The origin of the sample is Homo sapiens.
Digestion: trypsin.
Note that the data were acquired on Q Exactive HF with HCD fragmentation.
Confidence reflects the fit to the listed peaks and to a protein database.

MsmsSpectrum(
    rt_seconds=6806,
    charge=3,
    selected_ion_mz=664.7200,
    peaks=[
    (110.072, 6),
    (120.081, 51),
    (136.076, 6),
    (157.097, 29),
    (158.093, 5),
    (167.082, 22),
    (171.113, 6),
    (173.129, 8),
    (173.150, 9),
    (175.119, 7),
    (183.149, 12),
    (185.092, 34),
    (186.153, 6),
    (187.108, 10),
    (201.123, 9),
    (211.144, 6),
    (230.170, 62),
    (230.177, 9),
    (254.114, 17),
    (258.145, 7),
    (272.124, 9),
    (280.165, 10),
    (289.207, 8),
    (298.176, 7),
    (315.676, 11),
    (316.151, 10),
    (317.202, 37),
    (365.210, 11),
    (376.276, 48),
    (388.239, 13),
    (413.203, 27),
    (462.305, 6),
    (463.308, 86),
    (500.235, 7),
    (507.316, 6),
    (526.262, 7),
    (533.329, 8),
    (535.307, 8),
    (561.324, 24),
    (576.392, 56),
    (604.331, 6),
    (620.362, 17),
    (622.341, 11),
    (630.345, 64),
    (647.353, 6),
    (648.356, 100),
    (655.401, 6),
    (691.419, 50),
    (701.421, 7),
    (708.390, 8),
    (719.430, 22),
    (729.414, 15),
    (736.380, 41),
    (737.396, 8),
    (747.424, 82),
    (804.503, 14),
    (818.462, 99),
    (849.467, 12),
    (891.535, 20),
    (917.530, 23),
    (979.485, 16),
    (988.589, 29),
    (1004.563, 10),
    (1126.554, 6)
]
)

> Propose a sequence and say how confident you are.
[+229.1629]-SPFSVAVSPSLDLSK[+229.1629]
Conf.: 0.99
Not ruled out: none

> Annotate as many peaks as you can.
648.356 is b(4), 818.462 is b(6), 463.308 is y(2), 747.424 is b(5), 630.345 is b(4)-18, 230.170 is cleaved tag, 576.392 is y(3), 120.081 is Imm-F, 691.419 is y(4), 376.276 is y(1), 317.202 is b(1), 185.092 is internal SP, 157.097 is internal SP-28, 988.589 is y(7), 413.203 is internal PSLD, 561.324 is b(3), 917.530 is b(7), 719.430 is a(5), 167.082 is internal SP-18, 891.535 is y(6), 254.114 is internal SPS-18, 620.362 is a(4), 729.414 is b(5)-18, 804.503 is y(5), 187.108 is internal SV, 316.151 is internal SLD, 1004.563 is b(8), 280.165 is internal PSL-18, 272.124 is internal SPS, 201.123 is internal SL, 533.329 is a(3), 173.129 is internal SL-28, 289.207 is a(1), 258.145 is internal SVA, 298.176 is internal PSL, 171.113 is internal VA